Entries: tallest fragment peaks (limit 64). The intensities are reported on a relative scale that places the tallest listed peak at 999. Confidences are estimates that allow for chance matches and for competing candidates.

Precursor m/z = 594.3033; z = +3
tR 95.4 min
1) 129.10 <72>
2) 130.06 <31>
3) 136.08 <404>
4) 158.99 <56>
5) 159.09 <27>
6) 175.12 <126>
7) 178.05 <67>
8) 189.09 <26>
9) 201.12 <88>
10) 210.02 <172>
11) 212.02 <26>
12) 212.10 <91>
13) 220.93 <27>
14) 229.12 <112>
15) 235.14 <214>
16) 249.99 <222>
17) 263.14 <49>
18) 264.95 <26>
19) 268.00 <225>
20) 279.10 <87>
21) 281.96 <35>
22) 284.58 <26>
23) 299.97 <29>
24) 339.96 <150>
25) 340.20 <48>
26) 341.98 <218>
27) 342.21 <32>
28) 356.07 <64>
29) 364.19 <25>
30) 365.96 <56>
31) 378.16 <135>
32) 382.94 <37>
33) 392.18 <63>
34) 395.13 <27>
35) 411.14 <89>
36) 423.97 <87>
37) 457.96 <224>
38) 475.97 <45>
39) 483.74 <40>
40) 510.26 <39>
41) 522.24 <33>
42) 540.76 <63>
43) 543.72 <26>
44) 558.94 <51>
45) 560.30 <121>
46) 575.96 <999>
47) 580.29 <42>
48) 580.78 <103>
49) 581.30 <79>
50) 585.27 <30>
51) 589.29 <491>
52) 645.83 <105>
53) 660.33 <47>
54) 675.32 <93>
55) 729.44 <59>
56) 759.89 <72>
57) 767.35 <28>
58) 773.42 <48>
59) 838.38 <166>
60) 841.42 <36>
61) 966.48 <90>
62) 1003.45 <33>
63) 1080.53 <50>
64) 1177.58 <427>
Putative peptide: VYDIIPNKYDTFHR (confidence 0.99)
Chemical formula: C83H121N21O23
Calculated mass: 1779.8944 Da
Neutral mass: 1779.888 Da
Residues the ladder does not order: T11-H13
Interpreted peaks:
136.08,Y immonium
175.12,y1
201.12,DI-CO internal
212.10,PN internal
229.12,DI internal
235.14,a2
263.14,b2
279.10,YD internal
340.20,PNK internal
342.21,DII internal
378.16,b3
392.18,YDI internal
483.74,y7^2
540.76,y8^2
560.30,y4
580.29,y9-H2O^2
580.78,y9-NH3^2
589.29,y9^2
645.83,y10^2
675.32,y5
759.89,y12^2
838.38,y6
841.42,y13^2
966.48,y7
1080.53,y8
1177.58,y9

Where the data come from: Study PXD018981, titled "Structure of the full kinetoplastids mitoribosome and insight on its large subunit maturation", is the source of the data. The study's record names Leishmania tarentolae and Trypanosoma cruzi cruzi. Proteins were subjected to digestion with trypsin. Instrument | Q Exactive.